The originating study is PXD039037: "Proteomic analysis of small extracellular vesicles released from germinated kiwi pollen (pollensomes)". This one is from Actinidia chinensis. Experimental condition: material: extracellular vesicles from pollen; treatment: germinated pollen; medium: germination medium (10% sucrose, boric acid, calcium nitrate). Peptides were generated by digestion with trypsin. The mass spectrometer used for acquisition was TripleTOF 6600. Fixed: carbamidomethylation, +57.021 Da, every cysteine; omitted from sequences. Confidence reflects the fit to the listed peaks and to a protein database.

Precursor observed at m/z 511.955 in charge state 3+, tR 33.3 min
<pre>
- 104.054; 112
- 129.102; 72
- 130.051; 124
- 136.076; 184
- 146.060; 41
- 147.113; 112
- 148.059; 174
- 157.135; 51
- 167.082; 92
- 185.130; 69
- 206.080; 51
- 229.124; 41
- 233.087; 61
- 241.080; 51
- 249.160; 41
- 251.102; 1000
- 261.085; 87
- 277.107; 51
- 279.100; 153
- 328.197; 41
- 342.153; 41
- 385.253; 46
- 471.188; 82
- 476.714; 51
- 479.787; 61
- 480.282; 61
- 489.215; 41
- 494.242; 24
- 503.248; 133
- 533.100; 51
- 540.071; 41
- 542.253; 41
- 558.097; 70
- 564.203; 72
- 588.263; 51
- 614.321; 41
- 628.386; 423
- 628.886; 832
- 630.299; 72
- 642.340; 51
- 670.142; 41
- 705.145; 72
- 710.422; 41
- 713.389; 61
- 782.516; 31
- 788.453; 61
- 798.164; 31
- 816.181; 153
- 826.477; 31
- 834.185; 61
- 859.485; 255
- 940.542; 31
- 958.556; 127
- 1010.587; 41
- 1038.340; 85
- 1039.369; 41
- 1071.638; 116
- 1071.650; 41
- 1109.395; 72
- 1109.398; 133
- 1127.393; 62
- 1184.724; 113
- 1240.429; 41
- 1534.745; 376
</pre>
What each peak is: 147.113 [y1]; 788.453 [y7]; 859.485 [y8]; 958.556 [y9]; 479.787 [y9^2]; 1071.638 [y10]; 1184.724 [y11]; 628.386 [y12^2]; 279.100 [b2]; 129.102 [y1-H2O]; 940.542 [y9-H2O]; 261.085 [b2-H2O]; 251.102 [a2]; 136.076 [immonium Y]
Ranking: {"DYALLVADKDLAVK": "99%"}
Explained intensity: 40%
Bonds covered: 7 of 13
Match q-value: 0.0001
Neutral mass: 1532.843 Da
Order not shown by the fragments: D1-Y2, D8-V13